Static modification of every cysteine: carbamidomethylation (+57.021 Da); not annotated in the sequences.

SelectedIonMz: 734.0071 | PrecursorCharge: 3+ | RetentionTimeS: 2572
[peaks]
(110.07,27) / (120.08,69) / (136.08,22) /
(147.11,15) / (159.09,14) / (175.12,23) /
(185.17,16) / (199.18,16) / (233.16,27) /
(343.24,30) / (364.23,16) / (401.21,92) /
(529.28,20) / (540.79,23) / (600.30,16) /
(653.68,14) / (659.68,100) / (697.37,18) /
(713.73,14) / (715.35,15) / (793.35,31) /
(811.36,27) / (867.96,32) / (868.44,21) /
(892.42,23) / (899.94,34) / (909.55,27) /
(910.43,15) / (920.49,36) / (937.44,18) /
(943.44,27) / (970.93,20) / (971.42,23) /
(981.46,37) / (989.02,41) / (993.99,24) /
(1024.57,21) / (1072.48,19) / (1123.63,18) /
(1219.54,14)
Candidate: DVHDGSVTVAFENNWQPER 99%
Mods: none
Share of listed intensity explained: 41%
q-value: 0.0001
Peak assignments:
401.21,y3
120.08,imm. F
981.46,b10
793.35,b8-H2O
943.44,y7
811.36,b8
110.07,imm. H
892.42,b9-H2O
175.12,y1
529.28,y4
1072.48,y8
715.35,y5
910.43,b9
159.09,imm. W
1219.54,y9

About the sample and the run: Taxonomy: Scophthalmus maximus. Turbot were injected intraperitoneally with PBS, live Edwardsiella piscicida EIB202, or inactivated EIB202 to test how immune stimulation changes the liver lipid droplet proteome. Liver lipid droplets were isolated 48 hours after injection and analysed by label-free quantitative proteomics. Sample conditions: material: liver lipid droplets; time: 48 hours post-injection; treatment: PBS injection (control). Proteins were proteolysed with trypsin. Mass spectrometer: Q Exactive HF. Fragmentation method: HCD.